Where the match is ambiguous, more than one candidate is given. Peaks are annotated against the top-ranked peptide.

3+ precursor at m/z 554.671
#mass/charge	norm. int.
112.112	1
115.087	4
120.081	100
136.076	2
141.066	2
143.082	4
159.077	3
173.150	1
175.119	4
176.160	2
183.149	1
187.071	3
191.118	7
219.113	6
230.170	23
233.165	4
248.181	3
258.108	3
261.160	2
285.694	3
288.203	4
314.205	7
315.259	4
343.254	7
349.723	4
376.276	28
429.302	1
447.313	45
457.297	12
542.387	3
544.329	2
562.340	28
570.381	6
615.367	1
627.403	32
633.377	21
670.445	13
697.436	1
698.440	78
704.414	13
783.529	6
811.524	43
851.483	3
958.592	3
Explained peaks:
376.28	y1
447.31	y2
562.34	y3
633.38	y4
704.41	y5
851.48	y6
343.25	b1
457.30	b2
570.38	b3
627.40	b4
698.44	b5
811.52	b6
958.59	b7
544.33	y3-H2O
615.37	y4-H2O
315.26	a1
429.30	a2
542.39	a3
670.45	a5
783.53	a6
115.09	internal AA-CO
143.08	internal AA
159.08	internal AD-CO
187.07	internal AD
191.12	internal FA-CO
219.11	internal FA
233.17	internal LF-CO
258.11	internal AAD
261.16	internal LF
120.08	Imm-F
230.17	whole tag
Best hit: (+229.16)-INLGALFAADAK(+229.16)
Certainty: 99%
Modifications: a TMT 6/10/11-plex tag on the N-terminus and a TMT 6/10/11-plex tag on K12; Molecular formula: C71[13C]8H130N16[15N]2O20; Monoisotopic mass: 1660.9918 Da; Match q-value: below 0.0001; Observed mass: 1660.991 Da; Order taken from the database: none

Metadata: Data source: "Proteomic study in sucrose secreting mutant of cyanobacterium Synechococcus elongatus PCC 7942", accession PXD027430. The sample was taken from Synechococcus elongatus PCC 7942 = FACHB-805. Proteomic analysis of a Synechococcus elongatus PCC 7942 strain engineered for inducible sucrose secretion, to see how sucrose export changes the proteome. Samples were TMT-labelled and pooled, so the single run holds several conditions mixed together. Peptides were generated by digestion with trypsin. Note that the instrument was Q Exactive HF.